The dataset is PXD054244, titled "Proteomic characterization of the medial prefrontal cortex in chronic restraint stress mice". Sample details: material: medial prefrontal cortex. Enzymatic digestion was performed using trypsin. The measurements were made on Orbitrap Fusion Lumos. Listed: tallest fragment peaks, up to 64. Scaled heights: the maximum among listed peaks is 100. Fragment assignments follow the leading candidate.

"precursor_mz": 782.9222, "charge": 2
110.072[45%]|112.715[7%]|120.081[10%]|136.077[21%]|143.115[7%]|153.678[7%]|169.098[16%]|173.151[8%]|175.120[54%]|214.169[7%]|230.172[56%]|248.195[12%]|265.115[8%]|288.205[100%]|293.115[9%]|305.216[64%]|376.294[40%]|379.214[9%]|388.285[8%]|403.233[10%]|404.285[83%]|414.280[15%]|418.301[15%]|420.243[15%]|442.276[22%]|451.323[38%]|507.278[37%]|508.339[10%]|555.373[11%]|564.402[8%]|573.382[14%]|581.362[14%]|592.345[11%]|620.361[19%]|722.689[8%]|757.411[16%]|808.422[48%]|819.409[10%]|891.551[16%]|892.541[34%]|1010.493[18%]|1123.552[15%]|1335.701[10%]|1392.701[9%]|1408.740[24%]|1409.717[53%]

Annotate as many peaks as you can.
y1 = 175.120; y2 = 288.205; y3 = 403.233; y6 = 808.422; y8 = 1010.493; y9 = 1123.552; b1 = 442.276; b4 = 757.411; a1 = 414.280; imm H = 110.072; imm Y = 136.077; tag ion = 305.216

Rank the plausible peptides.
(+304.21)-HISDLYEDLR
How sure: very high, 99%

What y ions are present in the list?
y1, y2, y3, y6, y8 and y9.

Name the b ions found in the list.
b1 and b4.

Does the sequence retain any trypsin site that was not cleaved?
No, none.